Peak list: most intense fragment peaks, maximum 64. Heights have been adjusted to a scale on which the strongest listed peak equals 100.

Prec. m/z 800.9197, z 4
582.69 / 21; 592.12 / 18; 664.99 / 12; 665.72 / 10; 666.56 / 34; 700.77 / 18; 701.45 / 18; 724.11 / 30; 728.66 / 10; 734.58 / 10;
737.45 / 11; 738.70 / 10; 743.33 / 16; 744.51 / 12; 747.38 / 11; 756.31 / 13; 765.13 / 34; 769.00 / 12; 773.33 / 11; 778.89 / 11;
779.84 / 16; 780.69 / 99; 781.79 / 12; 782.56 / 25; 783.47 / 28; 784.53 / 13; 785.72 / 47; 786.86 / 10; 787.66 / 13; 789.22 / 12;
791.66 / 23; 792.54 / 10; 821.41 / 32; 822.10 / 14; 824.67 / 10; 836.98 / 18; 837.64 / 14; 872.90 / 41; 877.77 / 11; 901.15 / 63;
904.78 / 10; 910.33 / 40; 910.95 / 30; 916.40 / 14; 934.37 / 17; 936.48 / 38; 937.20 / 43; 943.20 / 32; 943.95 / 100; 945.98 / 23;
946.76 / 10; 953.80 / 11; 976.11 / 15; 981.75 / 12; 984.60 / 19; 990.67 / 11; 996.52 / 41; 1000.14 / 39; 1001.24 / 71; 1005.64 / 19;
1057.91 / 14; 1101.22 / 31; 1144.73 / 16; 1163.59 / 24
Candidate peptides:
1) TIQNSQKISSLEAQLLDAQELANEETKAK	90%
PTMs: none; Monoisotopic mass: 3199.6572 Da; Bonds covered: 9 of 28; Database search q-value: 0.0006; Protein: Myosin heavy chain, non-muscle (CGI_10008717, K1QXX7); Protein's organism: Magallana gigas; Observed mass: 3199.650 Da; Residues the ladder does not order: T1-I2, Q3-I8, S10-L11, L16-D17, A18-K29
Ions assigned:
780.69  y14^2
1001.24  y18^2
901.15  y16^2
996.52  y27^3
936.48  y17^2
666.56  y12^2
765.13  b14^2
821.41  b15^2
1101.22  y20^2
836.98  y15^2
1144.73  y21^2

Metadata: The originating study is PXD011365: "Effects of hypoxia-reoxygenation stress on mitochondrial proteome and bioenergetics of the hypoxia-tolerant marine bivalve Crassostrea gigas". This sample is of Magallana gigas origin. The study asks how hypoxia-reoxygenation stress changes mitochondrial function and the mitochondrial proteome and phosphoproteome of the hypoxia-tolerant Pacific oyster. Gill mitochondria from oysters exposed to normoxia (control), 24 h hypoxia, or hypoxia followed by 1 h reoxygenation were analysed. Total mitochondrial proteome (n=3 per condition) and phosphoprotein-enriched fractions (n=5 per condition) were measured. Recorded for this sample: material: gill mitochondria. The protease here was trypsin. Fragmented using CID. Expect fragment mass errors of up to 0.5 m/z.